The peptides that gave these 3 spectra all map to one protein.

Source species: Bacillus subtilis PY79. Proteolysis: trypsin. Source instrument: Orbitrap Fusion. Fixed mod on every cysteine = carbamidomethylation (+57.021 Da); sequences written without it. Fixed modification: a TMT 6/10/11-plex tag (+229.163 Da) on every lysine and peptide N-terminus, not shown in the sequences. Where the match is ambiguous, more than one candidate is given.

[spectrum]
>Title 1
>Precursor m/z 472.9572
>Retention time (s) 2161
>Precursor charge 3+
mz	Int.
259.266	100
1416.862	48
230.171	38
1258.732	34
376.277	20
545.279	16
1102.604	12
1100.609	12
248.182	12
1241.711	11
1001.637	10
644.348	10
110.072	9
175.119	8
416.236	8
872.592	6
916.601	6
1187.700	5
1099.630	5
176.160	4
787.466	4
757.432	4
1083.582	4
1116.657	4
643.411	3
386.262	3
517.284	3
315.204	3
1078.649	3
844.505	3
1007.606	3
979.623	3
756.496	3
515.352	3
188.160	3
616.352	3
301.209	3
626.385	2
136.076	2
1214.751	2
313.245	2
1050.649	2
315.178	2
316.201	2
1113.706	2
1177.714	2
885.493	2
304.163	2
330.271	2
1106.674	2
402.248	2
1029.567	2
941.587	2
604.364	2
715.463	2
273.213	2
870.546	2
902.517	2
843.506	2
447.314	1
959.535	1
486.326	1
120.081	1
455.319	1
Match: ADEVLQKR
Conf.: 0.99
Annotation:
175.119	y1 +R
872.592	y5
1001.637	y6 +E
1116.657	y7 +D
301.209	b1 +A
416.236	b2 +D
545.279	b3 +E
644.348	b4 +V
757.432	b5 +L
885.493	b6 +Q
515.352	y2-NH3
643.411	y3-NH3
756.496	y4-NH3
1099.630	y7-NH3
273.213	a1
517.284	a3
616.352	a4
1416.862	precursor
230.171	tag ion

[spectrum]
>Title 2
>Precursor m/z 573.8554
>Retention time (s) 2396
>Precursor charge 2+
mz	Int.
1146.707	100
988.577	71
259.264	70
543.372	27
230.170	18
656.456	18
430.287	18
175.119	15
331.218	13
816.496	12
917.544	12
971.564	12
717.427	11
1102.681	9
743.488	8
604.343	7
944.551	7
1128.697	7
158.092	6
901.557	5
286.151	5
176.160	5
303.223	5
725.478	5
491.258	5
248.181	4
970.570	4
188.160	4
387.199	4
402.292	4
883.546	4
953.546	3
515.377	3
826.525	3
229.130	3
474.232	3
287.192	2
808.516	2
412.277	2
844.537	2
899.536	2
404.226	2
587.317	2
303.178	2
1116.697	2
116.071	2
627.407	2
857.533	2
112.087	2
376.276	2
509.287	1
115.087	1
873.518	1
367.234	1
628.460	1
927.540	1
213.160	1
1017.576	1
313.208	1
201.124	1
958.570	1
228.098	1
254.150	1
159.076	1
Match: TVILSTGAR
Conf.: 0.99
Annotation:
175.119	y1 +R
303.178	y3 +GA
404.226	y4 +T
491.258	y5 +S
604.343	y6 +L
717.427	y7 +I
816.496	y8 +V
331.218	b1 +T
430.287	b2 +V
543.372	b3 +I
656.456	b4 +L
743.488	b5 +S
844.537	b6 +T
901.557	b7 +G
158.092	y1-NH3
229.130	y2-NH3
286.151	y3-NH3
387.199	y4-NH3
474.232	y5-NH3
587.317	y6-NH3
412.277	b2-H2O
725.478	b5-H2O
826.525	b6-H2O
883.546	b7-H2O
303.223	a1
402.292	a2
515.377	a3
628.460	a4
1146.707	precursor
112.087	imm. R-NH3
230.170	tag ion

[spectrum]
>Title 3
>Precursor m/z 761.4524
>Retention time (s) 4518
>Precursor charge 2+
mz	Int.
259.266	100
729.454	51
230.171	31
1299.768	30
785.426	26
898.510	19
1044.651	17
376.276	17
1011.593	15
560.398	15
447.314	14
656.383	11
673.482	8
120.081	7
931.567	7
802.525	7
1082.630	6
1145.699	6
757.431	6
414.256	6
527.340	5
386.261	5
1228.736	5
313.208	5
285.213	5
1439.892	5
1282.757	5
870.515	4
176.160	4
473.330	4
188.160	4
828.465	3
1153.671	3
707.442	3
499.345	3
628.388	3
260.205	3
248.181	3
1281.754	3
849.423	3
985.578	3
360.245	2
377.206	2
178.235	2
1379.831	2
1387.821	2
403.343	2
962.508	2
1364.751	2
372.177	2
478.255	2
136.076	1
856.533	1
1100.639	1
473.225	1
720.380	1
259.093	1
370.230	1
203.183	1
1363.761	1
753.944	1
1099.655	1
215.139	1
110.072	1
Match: M[+15.9949]TLEEILAK
Conf.: 0.99
Annotation:
376.276	y1 +K
447.314	y2 +A
560.398	y3 +L
673.482	y4 +I
802.525	y5 +E
931.567	y6 +E
1044.651	y7 +L
1145.699	y8 +T
377.206	b1 +M[+15.9949]
478.255	b2 +T
720.380	b4 +LE
849.423	b5 +E
962.508	b6 +I
414.256	b2-CH4SO
527.340	b3-CH4SO
656.383	b4-CH4SO
785.426	b5-CH4SO
898.510	b6-CH4SO
1011.593	b7-CH4SO
1082.630	b8-CH4SO
729.454	precursor-CH4SO++
230.171	tag ion

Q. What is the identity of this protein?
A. NADH dehydrogenase (ahpF, P42974).

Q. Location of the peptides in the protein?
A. MTLEEILAK (185-193), TVILSTGAR (309-317), ADEVLQKR (384-391).

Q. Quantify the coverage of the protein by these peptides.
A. Coverage: 26 of 509 residues, 5%.